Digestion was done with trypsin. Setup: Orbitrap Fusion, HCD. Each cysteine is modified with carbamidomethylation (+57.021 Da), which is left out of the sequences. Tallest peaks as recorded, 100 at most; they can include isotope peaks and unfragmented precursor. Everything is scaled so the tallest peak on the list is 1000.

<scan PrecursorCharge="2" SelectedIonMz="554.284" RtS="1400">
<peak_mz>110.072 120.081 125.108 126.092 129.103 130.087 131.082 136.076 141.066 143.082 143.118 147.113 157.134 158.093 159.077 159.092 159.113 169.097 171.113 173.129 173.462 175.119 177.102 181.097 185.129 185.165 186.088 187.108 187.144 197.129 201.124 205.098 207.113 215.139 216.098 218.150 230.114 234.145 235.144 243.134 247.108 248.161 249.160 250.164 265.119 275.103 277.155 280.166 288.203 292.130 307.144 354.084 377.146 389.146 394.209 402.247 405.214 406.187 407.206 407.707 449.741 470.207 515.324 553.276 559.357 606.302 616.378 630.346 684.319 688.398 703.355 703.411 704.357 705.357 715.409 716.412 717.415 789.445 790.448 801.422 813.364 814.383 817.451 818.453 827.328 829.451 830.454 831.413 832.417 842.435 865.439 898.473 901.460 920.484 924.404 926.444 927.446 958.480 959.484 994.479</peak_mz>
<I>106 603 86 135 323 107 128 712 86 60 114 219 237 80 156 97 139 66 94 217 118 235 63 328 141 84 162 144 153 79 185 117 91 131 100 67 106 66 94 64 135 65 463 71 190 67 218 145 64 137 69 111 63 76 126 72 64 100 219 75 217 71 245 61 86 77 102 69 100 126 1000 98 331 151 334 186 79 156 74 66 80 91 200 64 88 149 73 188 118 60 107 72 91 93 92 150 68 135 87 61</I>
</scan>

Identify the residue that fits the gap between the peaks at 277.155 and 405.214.
Gap: 128.059 | Match: glutamine (Q) | Residue mass: 128.059

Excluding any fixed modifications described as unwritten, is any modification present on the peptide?
No modifications to list.

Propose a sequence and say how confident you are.
1. IYQPSLACR (99%)

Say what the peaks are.
136.076 [immonium Y], 158.093 [y1-NH3], 175.119 [y1], 249.160 [a2], 250.164 [a2 isotope], 277.155 [b2], 405.214 [b3], 406.187 [y3], 407.206 [y7-H2O++], 407.707 [y7-H2O++ isotope], 606.302 [y5], 703.355 [y6], 704.357 [y6 isotope], 705.357 [y6 2nd isotope], 814.383 [y7-NH3], 831.413 [y7], 832.417 [y7 isotope], 994.479 [y8]